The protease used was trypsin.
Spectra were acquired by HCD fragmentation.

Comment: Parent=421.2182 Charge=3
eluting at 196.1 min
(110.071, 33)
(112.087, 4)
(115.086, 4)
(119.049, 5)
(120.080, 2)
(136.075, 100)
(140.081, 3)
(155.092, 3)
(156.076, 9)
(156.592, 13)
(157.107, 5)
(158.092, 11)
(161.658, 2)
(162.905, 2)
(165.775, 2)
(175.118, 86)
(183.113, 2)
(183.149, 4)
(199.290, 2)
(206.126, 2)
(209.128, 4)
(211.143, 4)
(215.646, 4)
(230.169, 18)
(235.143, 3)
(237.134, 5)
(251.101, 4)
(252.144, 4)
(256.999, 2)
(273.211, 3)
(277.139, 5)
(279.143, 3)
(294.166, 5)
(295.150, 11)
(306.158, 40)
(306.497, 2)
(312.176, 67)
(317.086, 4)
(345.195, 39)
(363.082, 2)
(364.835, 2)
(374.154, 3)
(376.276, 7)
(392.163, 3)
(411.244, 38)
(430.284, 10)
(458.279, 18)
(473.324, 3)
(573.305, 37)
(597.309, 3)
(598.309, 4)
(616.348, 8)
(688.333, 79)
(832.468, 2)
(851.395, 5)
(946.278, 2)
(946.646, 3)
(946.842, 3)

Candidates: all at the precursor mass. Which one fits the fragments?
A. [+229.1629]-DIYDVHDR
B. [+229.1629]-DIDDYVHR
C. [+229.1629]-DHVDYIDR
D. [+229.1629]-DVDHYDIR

Chosen: B ([+229.1629]-DIDDYVHR).

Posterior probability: 0.99
Fragment matches: 175.12 is y1 | 312.18 is y2 | 156.59 is y2++ | 411.24 is y3 | 206.13 is y3++ | 345.20 is b1 | 458.28 is b2 | 573.31 is b3 | 688.33 is b4 | 851.40 is b5 | 157.11 is y1-H2O | 158.09 is y1-NH3 | 294.17 is y2-H2O | 295.15 is y2-NH3 | 279.14 is y4-NH3++ | 430.28 is a2 | 237.13 is VH internal | 110.07 is immonium H | 112.09 is immonium R-NH3 | 136.08 is immonium Y | 230.17 is whole tag